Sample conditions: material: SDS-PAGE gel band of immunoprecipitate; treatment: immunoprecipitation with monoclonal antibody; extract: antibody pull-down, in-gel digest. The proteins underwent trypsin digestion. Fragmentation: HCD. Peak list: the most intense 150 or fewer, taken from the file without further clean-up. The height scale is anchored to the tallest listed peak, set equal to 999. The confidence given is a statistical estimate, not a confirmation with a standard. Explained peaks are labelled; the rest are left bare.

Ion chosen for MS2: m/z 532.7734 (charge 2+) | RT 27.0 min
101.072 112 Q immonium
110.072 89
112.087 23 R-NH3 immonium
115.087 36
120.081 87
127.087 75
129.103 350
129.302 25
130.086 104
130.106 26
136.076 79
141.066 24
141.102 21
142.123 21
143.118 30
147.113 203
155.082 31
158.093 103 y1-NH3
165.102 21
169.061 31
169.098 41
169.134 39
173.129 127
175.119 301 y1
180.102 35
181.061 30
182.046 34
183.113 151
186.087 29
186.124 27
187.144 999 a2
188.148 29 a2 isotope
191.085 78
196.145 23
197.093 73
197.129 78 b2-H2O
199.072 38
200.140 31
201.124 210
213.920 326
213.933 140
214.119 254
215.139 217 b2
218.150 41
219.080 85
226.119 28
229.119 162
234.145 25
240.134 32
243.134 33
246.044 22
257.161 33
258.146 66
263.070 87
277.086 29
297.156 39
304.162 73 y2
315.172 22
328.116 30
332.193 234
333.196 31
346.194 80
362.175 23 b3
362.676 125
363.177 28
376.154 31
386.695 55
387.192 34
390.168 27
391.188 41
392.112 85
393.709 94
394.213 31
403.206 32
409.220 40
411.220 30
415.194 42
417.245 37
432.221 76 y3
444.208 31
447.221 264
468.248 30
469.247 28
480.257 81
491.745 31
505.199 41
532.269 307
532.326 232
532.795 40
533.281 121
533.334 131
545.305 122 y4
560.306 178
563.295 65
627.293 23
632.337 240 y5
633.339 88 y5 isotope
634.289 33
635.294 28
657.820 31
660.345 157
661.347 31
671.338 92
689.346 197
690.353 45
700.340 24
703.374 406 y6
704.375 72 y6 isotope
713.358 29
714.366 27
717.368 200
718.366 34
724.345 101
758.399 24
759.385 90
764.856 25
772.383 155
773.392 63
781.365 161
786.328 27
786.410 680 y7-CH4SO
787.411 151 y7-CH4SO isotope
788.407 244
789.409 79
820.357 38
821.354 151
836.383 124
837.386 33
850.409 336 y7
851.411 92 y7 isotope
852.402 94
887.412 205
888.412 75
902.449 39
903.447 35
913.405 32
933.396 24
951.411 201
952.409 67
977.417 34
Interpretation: TIM(ox)ASIQER (confidence 99%)
Mods: oxidation on M3
Chemical formula: C43H77N13O16S
Theoretical neutral mass: 1063.5332 Da
Precursor mass error: -0.9 ppm
Matched intensity: 31%
Backbone bonds with an ion: 7 of 8
Apparently also in the isolation window: LDM(ox)EIDGQK, charge 2, m/z 532.75; its peaks: y1 (147.113), b2 (229.119), y3 (332.193), b3 (376.154), y4 (447.221), b4 (505.199), y5 (560.306), y6 (689.346), y7 (836.383), y8 (951.411)